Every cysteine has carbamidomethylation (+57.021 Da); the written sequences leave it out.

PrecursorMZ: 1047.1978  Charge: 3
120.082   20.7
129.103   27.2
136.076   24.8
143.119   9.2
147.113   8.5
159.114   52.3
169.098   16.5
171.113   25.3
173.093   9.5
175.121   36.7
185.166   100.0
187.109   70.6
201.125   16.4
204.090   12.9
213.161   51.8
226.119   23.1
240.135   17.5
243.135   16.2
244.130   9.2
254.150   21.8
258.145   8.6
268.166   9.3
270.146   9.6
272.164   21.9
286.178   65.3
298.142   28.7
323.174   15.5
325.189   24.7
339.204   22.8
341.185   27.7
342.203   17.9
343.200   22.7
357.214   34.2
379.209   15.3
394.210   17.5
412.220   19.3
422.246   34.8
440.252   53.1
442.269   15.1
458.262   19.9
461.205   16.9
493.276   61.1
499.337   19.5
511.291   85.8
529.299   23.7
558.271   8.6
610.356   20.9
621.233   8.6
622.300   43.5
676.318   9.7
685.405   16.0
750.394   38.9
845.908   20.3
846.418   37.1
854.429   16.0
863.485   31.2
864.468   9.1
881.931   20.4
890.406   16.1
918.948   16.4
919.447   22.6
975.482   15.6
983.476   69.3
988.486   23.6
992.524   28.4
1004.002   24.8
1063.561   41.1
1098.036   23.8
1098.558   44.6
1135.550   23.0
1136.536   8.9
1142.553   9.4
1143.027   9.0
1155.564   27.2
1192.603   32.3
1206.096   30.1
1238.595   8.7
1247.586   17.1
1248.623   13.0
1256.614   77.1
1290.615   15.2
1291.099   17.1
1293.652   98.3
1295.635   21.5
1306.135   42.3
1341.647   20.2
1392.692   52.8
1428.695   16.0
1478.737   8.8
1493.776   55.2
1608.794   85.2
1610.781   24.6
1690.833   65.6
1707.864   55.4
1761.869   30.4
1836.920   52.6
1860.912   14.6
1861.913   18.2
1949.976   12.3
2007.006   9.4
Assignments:
- 175.121: y1 +R
- 379.209: y3 +GF
- 622.300: y5 +EN
- 750.394: y6 +K
- 863.485: y7 +L
- 992.524: y8 +E
- 1063.561: y9 +A
- 1192.603: y10 +E
- 1293.652: y11 +T
- 1392.692: y12 +V
- 1493.776: y13 +T
- 1608.794: y14 +D
- 1707.864: y15 +V
- 854.429: y15++
- 1836.920: y16 +E
- 918.948: y16++
- 1949.976: y17 +I
- 975.482: y17++
- 2007.006: y18 +G
- 1004.002: y18++
- 1098.036: y20++ +TS
- 1155.564: y21++ +D
- 1206.096: y22++ +T
- 1256.614: y23++ +T
- 1306.135: y24++ +V
- 1341.647: y25++ +A
- 187.109: b2 +SV
- 286.178: b3 +V
- 357.214: b4 +A
- 458.262: b5 +T
- 529.299: b6 +A
- 1690.833: y15-NH3
- 845.908: y15-NH3++
- 1247.586: y23-H2O++
- 169.098: b2-H2O
- 268.166: b3-H2O
- 339.204: b4-H2O
- 440.252: b5-H2O
- 511.291: b6-H2O
- 610.356: b7-H2O
- 159.114: a2
- 143.119: internal-VA-CO
- 171.113: internal-VA
- 173.093: internal-AT
- 201.125: internal-VT
- 226.119: internal-ATA-H2O
- 240.135: internal-KE-H2O
- 243.135: internal-IE
- 244.130: internal-ATA
- 254.150: internal-VAT-H2O
- 258.145: internal-KE
- 272.164: internal-VAT
- 342.203: internal-IEV
- 343.200: internal-VATA
- 442.269: internal-AELK
- 120.082: imm. F
- 919.447: y16++ M+1
Ranked matches: {"SVVATAVTTDTSGIEVDTVTEAELKENGFR": 0.99}
Formula: C133H219N35O52
Calculated monoisotopic mass: 3138.5568 Da
Intensity explained: 65%
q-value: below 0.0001

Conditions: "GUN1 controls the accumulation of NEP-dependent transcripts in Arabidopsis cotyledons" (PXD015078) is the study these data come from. This one is from Arabidopsis thaliana. Conditions of this sample: strain: Col-0; genotype: wild type; material: seedlings (cotyledons); treatment: lincomycin; time: 6 days after sowing; extract: soluble protein fraction. The sample was digested using trypsin. Acquisition was done on Q Exactive.